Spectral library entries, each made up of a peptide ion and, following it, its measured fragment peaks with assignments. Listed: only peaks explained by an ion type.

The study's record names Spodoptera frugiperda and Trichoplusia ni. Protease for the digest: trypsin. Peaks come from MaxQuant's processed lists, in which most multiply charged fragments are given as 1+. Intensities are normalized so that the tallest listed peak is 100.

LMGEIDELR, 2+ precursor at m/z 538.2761
  158.093=8 <y1-NH3>
  175.119=42 <y1>
  217.137=63 <a2>
  245.132=9 <b2>
  288.203=27 <y2>
  302.154=4 <b3>
  318.112=5 <int(MGE)>
  358.163=5 <int(EID)>
  417.246=24 <y3>
  532.274=12 <y4>
  645.357=24 <y5>
  774.399=7 <y6>
  814.396=4 <y7-NH3>
  831.421=100 <y7>
  962.461=28 <y8>
Confidence in the match: confident, 99%

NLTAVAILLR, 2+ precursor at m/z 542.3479
  143.118=3 <int(AV-CO)>
  145.097=4 <int(TA-CO)>
  157.134=6 <int(AI-CO)>
  158.092=4 <y1-NH3>
  171.113=4 <int(AV)>
  173.092=6 <int(TA)>
  175.119=35 <y1>
  185.129=6 <int(AI)>
  187.144=4 <int(LT-CO)>
  197.129=5 <int(LT-H2O)>
  199.181=8 <int(IL-CO)>
  200.139=91 <a2>
  211.107=9 <b2-NH3>
  215.140=5 <int(LT)>
  227.175=5 <int(IL)>
  228.134=29 <b2>
  242.149=5 <int(AVA)>
  271.176=6 <y2-NH3>
  284.197=4 <int(VAI)>
  288.203=13 <y2>
  311.171=15 <b3-H2O>
  312.152=7 <b3-NH3>
  329.183=6 <b3>
  343.197=7 <int(TAVA)>
  355.236=5 <int(AVAI)>
  382.207=6 <b4-H2O>
  384.260=6 <y3-NH3>
  401.286=7 <y3>
  514.371=10 <y4>
  585.409=38 <y5>
  684.476=32 <y6>
  755.513=54 <y7>
  856.561=100 <y8>
Confidence in the match: confident, 99%

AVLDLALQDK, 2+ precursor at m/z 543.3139
  129.102=20 <y1-H2O>
  130.086=11 <y1-NH3>
  143.118=100 <a2>
  147.113=22 <y1>
  157.134=13 <int(LA-CO)>
  171.113=46 <b2>
  185.129=14 <int(LA)>
  201.124=11 <int(LD-CO)>
  229.118=17 <int(LD)>
  242.150=6 <int(LQ)>
  244.093=6 <int(QD)>
  262.139=17 <y2>
  284.196=4 <b3>
  298.213=4 <int(LAL)>
  300.156=21 <int(DLA)>
  313.187=3 <int(ALQ)>
  342.201=10 <int(LDL)>
  357.176=5 <int(LQD)>
  372.188=12 <y3-H2O>
  373.171=16 <y3-NH3>
  390.198=14 <y3>
  399.224=3 <b4>
  413.240=15 <int(LDLA)>
  503.283=20 <y4>
  574.319=20 <y5>
  687.403=21 <y6>
  802.429=27 <y7>
  915.515=25 <y8>
Confidence in the match: confident, 99%

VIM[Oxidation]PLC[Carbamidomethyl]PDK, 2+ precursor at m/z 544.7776
  129.102=33 <y1-H2O>
  130.086=18 <y1-NH3>
  133.043=13 <imm C(cam)>
  147.113=31 <y1>
  185.165=100 <a2>
  213.160=52 <b2>
  262.140=22 <y2>
  296.196=7 <b3-CH4SO>
  341.181=8 <y3-H2O>
  358.179=6 <int(IM[Oxidation]P)>
  359.192=67 <y3>
  371.174=40 <int(PLC[Carbamidomethyl])>
  373.117=7 <int(C[Carbamidomethyl]PD)>
  501.211=7 <y4-H2O>
  502.198=9 <y4-NH3>
  518.210=5 <int(M[Oxidation]PLC[Carbamidomethyl])>
  519.224=44 <y4>
  632.305=10 <y5>
  729.360=80 <y6>
  812.397=50 <y7-CH4SO>
  876.397=23 <y7>
Confidence in the match: confident, 99%

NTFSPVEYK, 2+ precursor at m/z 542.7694
  120.081=82 <imm F>
  129.102=73 <y1-H2O>
  130.086=34 <y1-NH3>
  136.076=31 <imm Y>
  147.113=73 <y1>
  188.103=86 <a2>
  198.087=27 <b2-H2O>
  199.072=9 <b2-NH3>
  216.098=49 <b2>
  266.150=9 <int(SPV-H2O)>
  284.161=15 <int(SPV)>
  292.166=8 <y2-H2O>
  310.176=74 <y2>
  326.171=59 <int(PVE)>
  345.156=11 <b3-H2O>
  413.203=30 <int(SPVE)>
  421.208=47 <y3-H2O>
  439.219=33 <y3>
  489.234=16 <int(PVEY)>
  538.287=11 <y4>
  635.341=100 <y5>
  722.372=62 <y6>
  869.440=38 <y7>
Confidence in the match: confident, 99%

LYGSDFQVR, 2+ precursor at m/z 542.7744
  120.081=11 <imm F>
  136.076=100 <imm Y>
  158.092=4 <y1-NH3>
  175.119=23 <y1>
  221.092=2 <int(YG)>
  249.160=34 <a2>
  274.187=3 <y2>
  276.135=3 <int(FQ)>
  277.155=4 <b2>
  402.246=2 <y3>
  407.157=2 <int(GSDF)>
  549.315=22 <y4>
  664.343=4 <y5>
  751.374=7 <y6>
  790.385=3 <y7-H2O>
  791.375=2 <y7-NH3>
  808.395=52 <y7>
  971.451=14 <y8>
Confidence in the match: confident, 99%